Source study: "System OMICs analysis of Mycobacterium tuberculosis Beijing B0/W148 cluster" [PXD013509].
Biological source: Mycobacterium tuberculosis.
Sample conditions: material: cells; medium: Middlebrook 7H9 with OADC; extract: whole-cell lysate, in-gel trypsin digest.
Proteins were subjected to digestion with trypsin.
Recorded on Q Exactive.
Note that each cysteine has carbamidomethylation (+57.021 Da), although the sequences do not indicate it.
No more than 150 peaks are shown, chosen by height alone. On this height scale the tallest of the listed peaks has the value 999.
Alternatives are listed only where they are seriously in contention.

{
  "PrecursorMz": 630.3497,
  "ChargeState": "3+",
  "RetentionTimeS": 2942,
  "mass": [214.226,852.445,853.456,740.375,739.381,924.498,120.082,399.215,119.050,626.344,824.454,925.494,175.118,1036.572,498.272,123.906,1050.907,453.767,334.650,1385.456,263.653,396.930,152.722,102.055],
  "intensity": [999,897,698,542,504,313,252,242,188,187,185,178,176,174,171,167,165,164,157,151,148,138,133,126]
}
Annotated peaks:
- y(1) +R, 175.118
- y(3) +SH, 399.215
- y(4) +V, 498.272
- y(5) +Q, 626.344
- y(6) +N, 740.375
- y(8) +AI, 924.498
- b(7), 739.381
- b(8) +L, 852.445
- b(10) +IA, 1036.572
- a(8), 824.454
- y(8) iso1, 925.494
Ranking:
1. DLRDPAALIAINQVSHR, probability 0.99
Explained intensity: 51%
Backbone bonds with an ion: 9 of 16
Protein match: Phthiocerol dimycocerosate exporter MmpL7 (mmpL7, P9WJU7)
Location: 442-458
Organism: Mycobacterium tuberculosis
Precursor neutral mass: 1888.027 Da